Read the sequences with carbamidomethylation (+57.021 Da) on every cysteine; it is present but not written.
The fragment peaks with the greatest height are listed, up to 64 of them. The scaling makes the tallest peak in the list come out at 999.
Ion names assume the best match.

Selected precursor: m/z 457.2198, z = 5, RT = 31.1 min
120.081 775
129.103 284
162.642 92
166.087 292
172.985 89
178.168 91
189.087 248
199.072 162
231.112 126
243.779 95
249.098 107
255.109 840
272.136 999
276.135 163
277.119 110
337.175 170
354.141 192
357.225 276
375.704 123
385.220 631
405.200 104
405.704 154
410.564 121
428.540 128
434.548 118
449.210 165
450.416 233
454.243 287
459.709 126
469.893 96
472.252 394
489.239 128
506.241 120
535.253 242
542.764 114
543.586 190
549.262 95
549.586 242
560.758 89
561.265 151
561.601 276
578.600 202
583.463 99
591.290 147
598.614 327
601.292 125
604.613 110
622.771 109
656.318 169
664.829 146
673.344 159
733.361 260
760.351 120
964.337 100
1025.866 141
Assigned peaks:
166.087: y_1
673.344: y_5
337.175: y_5^2
405.704: y_6^2
591.290: y_9^2
664.829: y_10^2
733.361: y_11^2
489.239: y_11^3
561.265: y_13^3
272.136: b_2
385.220: b_3
472.252: b_4
601.292: b_5
276.135: y_2-18
277.119: y_2-17
656.318: y_5-17
255.109: b_2-17
454.243: b_4-18
357.225: a_3
354.141: SEH internal
120.081: imm. F
561.601: y_13^3+i
Peptide matches:
- DRLSESEHFKNEHHNKQF (99%)
Calculated monoisotopic mass: 2281.0624 Da
Intensity explained: 59%
Cleavages seen: 10 of 17
From protein: Reticulocalbin-3 (LOC113508566, A0A7E5X2Q6)
Location: 29-46
Species: Trichoplusia ni
Neutral mass: 2281.063 Da

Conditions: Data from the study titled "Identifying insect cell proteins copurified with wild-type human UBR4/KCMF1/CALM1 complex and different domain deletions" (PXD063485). Species of origin: Trichoplusia ni. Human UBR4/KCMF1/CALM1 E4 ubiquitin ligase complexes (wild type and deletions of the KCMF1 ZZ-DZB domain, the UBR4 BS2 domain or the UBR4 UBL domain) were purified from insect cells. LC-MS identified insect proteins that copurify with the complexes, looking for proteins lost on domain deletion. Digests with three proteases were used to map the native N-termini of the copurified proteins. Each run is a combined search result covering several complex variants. Experimental condition: strain: High Five cells; material: purified recombinant human UBR4/KCMF1/CALM1 complex with copurified insect proteins; extract: HisTrap affinity and size-exclusion purification. The digestion used Asp-N. Recorded with HCD fragmentation (instrument: Orbitrap Exploris 480).